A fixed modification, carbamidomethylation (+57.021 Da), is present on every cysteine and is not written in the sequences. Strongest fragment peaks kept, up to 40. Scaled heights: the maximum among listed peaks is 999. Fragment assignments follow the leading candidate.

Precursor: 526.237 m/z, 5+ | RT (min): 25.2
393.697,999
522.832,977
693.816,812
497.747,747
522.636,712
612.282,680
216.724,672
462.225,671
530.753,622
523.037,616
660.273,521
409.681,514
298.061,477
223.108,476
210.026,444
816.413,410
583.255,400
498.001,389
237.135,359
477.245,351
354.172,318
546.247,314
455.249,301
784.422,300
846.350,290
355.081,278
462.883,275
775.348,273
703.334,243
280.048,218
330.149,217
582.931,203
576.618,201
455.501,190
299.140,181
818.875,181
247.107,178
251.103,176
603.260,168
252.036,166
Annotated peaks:
- y6^2+, 393.70
- y7^2+ +H, 462.23
- y8^2+ +H, 530.75
- y8^3+, 354.17
- y9^2+ +Y, 612.28
- y10^2+ +Y, 693.82
- y10^3+, 462.88
- y11^2+ +Y, 775.35
- y12^2+ +S, 818.88
- y12^3+, 546.25
- b5-NH3, 660.27
- b5-H2O^2+, 330.15
- b6-NH3, 846.35
- p-H2O^5+, 522.64
- p-NH3^5+, 522.83
- int. SY-CO, 223.11
- int. SY, 251.10
- p-NH3^5+ isotope, 523.04
Best hit: QYNRDWQSYYYHHPQDRDR
Chance of being right: 0.90
Mods: none; Molecular formula: C116H155N37O35; Monoisotopic mass: 2626.1486 Da; Matched intensity: 55%; Bonds covered: 7 of 18; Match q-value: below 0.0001; From protein: Heterogeneous nuclear ribonucleoprotein U-like protein 2 (HNRNPUL2, Q1KMD3); Protein positions: 717-735; Order not fixed by the main ion series: Q1-Q7, P14-R19

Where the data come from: The sample is from Homo sapiens. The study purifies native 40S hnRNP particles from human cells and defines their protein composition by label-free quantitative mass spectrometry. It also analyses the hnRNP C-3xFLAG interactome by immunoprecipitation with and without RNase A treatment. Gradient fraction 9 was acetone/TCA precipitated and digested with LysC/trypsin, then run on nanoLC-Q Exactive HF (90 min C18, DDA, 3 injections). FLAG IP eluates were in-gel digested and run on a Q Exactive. The enzyme used for digestion was trypsin.